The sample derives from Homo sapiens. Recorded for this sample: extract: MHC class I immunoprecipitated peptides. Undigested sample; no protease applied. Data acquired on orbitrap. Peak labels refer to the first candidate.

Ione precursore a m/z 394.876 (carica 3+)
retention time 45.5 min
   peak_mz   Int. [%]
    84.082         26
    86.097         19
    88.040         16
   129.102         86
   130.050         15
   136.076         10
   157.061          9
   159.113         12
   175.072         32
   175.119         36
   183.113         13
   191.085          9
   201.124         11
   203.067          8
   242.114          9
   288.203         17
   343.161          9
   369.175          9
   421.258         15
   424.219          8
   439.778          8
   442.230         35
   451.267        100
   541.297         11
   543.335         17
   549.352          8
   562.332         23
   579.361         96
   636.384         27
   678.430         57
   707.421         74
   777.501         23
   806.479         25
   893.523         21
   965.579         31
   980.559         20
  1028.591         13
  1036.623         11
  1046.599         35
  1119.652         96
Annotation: imm K-NH3 84.082; a1 88.040; a2 175.072; y1 175.119; b2 203.067; y3 421.258; y4 549.352; y5 636.384; y6 707.421; y8 893.523; y9 980.559
Best match: DSSSVASKVFR
Confidence: 99%
Chemical formula: C50H83N15O18
Calculated mass: 1181.6041 Da
Share of listed intensity explained: 26%
Cleavages seen: 7 of 10
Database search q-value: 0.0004
Taxon: Homo sapiens
Precursor neutral mass: 1181.606 Da
Stretches of unproven order: D1-S2, S4-V5, V9-F10